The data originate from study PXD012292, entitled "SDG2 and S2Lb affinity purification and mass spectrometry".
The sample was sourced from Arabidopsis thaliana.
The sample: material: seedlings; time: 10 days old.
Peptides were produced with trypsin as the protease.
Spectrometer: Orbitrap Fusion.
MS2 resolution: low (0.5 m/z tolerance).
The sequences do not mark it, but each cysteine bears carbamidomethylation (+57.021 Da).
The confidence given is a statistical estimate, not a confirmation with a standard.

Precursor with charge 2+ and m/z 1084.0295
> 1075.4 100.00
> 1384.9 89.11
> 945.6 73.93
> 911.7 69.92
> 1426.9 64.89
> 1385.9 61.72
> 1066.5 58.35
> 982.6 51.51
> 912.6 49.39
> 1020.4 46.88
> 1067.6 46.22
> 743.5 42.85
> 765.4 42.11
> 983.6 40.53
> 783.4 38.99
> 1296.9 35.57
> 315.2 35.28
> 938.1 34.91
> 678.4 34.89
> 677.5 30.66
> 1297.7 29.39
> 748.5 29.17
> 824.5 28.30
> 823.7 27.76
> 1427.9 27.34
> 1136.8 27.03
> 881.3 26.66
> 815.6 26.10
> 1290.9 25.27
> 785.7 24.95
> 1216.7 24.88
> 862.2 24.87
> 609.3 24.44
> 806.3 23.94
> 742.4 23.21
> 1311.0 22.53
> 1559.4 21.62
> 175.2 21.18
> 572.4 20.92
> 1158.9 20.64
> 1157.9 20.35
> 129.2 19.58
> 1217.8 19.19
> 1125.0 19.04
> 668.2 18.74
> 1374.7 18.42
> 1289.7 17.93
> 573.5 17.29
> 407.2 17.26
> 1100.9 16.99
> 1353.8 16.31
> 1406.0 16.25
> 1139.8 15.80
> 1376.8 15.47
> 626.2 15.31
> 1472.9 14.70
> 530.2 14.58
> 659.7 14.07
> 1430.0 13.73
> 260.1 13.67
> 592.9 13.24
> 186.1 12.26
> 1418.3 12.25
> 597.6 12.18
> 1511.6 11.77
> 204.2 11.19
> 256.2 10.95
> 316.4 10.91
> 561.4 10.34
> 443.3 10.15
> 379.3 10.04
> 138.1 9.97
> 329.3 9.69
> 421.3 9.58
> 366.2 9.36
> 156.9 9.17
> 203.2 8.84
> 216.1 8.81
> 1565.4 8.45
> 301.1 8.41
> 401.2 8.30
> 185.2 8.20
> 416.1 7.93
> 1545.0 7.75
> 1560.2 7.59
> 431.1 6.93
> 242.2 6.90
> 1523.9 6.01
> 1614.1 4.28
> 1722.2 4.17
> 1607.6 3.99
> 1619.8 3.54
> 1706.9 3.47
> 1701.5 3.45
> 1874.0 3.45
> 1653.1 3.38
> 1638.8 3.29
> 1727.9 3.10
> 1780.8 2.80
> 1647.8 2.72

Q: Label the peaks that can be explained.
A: 129.2 [y1-H2O], 175.2 [a2], 185.2 [b2-H2O], 203.2 [b2], 242.2 [b3-H2O], 260.1 [b3], 315.2 [y3], 379.3 [a4], 407.2 [b4], 443.3 [y4], 609.3 [b6], 677.5 [y6], 678.4 [b7-H2O], 765.4 [b8-H2O], 783.4 [b8], 823.7 [y16++], 881.3 [y17++], 911.7 [y8], 912.6 [y8 M+1], 945.6 [y18-H2O++], 982.6 [y9], 983.6 [y9 M+1], 1075.4 [prec-H2O++], 1216.7 [y11], 1217.8 [y11 M+1], 1353.8 [b14], 1384.9 [y13], 1385.9 [y13 M+1], 1619.8 [b16-H2O], 1706.9 [b17-H2O]

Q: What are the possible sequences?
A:
1. TTGFDSSSPAYAAPHFSKPAK (99%)

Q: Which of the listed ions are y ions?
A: y3, y4, y6, y8, y9, y11, y13, y16 and y17.

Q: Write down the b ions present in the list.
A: b2, b3, b4, b6, b8 and b14.